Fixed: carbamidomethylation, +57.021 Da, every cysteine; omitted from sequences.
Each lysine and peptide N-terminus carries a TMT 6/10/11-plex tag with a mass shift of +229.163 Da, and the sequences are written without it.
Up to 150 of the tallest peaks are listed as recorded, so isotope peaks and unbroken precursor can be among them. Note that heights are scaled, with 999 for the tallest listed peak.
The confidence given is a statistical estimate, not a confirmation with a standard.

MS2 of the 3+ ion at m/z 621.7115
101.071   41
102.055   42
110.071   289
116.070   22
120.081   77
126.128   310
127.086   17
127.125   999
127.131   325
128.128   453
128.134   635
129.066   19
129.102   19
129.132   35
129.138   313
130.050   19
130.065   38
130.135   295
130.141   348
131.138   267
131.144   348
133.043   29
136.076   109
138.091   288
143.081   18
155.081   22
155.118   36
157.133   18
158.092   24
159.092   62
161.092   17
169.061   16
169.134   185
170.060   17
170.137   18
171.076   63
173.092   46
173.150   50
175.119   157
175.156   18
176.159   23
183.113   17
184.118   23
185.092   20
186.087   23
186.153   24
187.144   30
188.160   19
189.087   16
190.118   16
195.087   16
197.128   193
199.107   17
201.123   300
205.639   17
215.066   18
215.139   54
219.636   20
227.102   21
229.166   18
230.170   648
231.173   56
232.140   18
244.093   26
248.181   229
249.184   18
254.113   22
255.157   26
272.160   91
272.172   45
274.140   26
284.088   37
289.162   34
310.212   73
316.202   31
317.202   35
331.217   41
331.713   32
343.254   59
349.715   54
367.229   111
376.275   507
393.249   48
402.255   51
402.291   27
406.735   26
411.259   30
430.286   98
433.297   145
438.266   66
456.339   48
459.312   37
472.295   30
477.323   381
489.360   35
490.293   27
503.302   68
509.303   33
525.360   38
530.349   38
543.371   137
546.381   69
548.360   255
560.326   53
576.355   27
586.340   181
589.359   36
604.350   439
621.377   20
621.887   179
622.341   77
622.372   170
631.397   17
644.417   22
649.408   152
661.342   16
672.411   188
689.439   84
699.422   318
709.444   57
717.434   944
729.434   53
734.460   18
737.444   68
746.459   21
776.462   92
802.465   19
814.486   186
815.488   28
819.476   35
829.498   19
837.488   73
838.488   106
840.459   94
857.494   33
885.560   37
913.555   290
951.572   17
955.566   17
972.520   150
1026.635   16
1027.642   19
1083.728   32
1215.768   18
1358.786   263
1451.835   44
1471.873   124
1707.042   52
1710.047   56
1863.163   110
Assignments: 126.128 (reporter), 127.125 (reporter), 127.131 (reporter), 128.128 (reporter), 128.134 (reporter), 129.132 (reporter), 129.138 (reporter), 130.135 (reporter), 130.141 (reporter), 131.138 (reporter), 131.144 (reporter), 155.081 (internal-AT-H2O), 161.092 (internal-TS-CO), 169.134 (internal-PV-CO), 170.137 (internal-PV-CO isotope), 171.076 (internal-TS-H2O), 173.092 (internal-AT), 187.144 (internal-TL-CO), 189.087 (internal-TS), 197.128 (internal-PV), 215.139 (internal-TL), 230.170 (cleaved tag), 231.173 (cleaved tag isotope), 274.140 (internal-ATT), 310.212 (internal-LPV), 316.202 (y4-H2O²⁺), 331.217 (b1), 376.275 (y1), 402.255 (b2), 411.259 (internal-TLPV), 459.312 (y2-H2O), 477.323 (y2), 503.302 (b3), 530.349 (y3-H2O), 548.360 (y3), 576.355 (a4), 586.340 (b4-H2O), 604.350 (b4), 631.397 (y4-H2O), 649.408 (y4), 689.439 (a5), 699.422 (b5-H2O), 717.434 (b5), 814.486 (b6), 815.488 (b6 isotope), 819.476 (y6-H2O), 837.488 (y6), 885.560 (a7), 913.555 (b7), 1026.635 (b8), 1027.642 (b8 isotope)
First choice: TATTLPVLTSTATK
Confidence: 0.99
Calculated monoisotopic mass: 1862.1130 Da; Error: -0.2 ppm; Share of listed intensity explained: 63%; Bond coverage: 12 of 13; Protein's organism: Homo sapiens; Measured neutral mass: 1862.113 Da

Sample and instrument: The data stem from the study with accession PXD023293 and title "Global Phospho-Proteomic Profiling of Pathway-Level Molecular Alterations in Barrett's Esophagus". The sample was obtained from Homo sapiens. Sample conditions: material: esophageal biopsy; multiplexed: Barrett's esophagus, paired adjacent normal and non-Barrett's control biopsies. Proteins were digested with trypsin. The mass spectrometer used for acquisition was Q Exactive HF-X. Charge deconvolution was applied to those fragments whose charge was readable.